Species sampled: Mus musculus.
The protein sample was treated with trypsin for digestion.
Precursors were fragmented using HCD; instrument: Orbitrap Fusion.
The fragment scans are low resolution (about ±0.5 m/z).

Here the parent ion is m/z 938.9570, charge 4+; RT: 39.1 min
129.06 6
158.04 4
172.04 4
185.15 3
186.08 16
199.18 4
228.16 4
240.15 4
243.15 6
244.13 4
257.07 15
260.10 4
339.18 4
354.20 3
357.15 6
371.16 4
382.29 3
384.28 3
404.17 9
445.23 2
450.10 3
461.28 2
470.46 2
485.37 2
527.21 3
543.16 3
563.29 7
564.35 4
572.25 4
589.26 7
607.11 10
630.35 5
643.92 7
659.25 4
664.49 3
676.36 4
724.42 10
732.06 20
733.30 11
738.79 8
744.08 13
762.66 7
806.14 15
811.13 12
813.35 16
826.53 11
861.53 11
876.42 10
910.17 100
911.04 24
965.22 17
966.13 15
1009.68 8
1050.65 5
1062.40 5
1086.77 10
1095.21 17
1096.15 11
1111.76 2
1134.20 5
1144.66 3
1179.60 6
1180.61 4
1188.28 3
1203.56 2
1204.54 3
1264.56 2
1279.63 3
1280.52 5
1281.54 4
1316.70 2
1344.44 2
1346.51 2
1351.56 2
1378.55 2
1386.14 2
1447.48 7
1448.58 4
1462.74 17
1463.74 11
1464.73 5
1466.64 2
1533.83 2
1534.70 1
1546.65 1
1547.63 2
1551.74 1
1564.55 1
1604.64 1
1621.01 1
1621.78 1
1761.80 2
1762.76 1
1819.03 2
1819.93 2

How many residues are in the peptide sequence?
Residue count: 38.

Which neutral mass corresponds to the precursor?
M = (m/z − 1.00728) × 4 = 3751.799 Da.

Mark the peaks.
158.04: a2; 186.08: b2; 240.15: b3-NH3; 243.15: y2-NH3; 257.07: b3; 260.10: y2; 371.16: y3-NH3; 404.17: b4; 461.28: b5; 572.25: b6-NH3; 589.26: b6; 630.35: y5; 659.25: b7-NH3; 676.36: b7; 724.42: y21-H2O³⁺ or b16-H2O²⁺; 732.06: y13²⁺; 811.13: y15²⁺; 826.53: y7; 861.53: y16²⁺ or b10; 910.17: y17²⁺; 965.22: y28³⁺ or y18-H2O²⁺; 1009.68: y19²⁺; 1050.65: y9; 1062.40: b12; 1095.21: y21²⁺; 1144.66: y22²⁺; 1179.60: y10; 1180.61: y10+i; 1188.28: y23²⁺; 1264.56: b14; 1378.55: b15; 1447.48: b16-H2O; 1462.74: y13; 1463.74: y13+i; 1533.83: y14; 1534.70: y14+i; 1547.63: b17-NH3; 1564.55: b17; 1819.03: y17; 1819.93: y17+i

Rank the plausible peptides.
- NAAFGQSGGANSDSNSVGNAQPTSAPSVESHPVLEKLK - very high

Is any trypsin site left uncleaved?
1, C-terminal to K36.

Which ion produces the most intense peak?
m/z 910.17 is y17²⁺: the last 17 residues (PTSAPSVESHPVLEKLK), charge 2+.